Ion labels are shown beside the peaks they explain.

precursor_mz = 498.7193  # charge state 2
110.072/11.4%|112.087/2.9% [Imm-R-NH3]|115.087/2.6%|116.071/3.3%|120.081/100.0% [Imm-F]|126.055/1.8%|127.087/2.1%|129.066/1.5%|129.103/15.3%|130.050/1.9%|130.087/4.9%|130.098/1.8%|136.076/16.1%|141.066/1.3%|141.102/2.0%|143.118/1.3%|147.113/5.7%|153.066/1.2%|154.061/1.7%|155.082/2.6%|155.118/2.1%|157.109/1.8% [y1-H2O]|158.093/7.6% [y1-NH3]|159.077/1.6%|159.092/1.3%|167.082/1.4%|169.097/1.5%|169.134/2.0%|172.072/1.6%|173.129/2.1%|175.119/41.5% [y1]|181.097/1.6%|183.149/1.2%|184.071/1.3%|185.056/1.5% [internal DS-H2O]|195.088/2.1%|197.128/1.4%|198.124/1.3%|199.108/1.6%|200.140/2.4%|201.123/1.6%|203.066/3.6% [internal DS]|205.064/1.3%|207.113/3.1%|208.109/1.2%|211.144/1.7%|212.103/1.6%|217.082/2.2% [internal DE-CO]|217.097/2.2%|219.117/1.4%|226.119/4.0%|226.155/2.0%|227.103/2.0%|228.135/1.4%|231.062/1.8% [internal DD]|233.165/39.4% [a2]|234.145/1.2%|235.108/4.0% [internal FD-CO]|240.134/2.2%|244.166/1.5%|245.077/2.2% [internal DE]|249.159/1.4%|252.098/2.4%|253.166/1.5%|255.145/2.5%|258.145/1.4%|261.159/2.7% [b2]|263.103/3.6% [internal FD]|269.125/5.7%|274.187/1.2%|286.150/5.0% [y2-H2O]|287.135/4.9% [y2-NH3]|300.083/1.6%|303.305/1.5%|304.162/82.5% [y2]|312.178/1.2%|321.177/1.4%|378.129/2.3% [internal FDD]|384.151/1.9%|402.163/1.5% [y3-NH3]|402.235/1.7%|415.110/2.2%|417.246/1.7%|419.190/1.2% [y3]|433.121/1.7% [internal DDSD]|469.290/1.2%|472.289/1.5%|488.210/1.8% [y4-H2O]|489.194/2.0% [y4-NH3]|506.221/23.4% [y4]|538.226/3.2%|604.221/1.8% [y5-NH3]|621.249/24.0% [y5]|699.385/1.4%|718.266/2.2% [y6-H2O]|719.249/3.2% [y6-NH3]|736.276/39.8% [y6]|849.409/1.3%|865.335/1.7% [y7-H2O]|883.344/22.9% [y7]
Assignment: LFDDSDER, probability 99%
Modifications: none; Matched intensity: 72%; Cleavages seen: 7 of 7; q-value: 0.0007; Source protein: 17S U2 SnRNP complex component HTATSF1 (Htatsf1, Q8BGC0); Position in protein: 720-727; Organism: Mus musculus

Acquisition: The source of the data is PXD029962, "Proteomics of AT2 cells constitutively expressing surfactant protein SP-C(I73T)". This one is from Mus musculus. Conditions of this sample: strain: C57BL/6J; material: isolated lung alveolar type 2 cells; genotype: wild type (WT/CreERT). Digested with trypsin. Peptides were fragmented with HCD and the spectra were recorded on Q Exactive HF.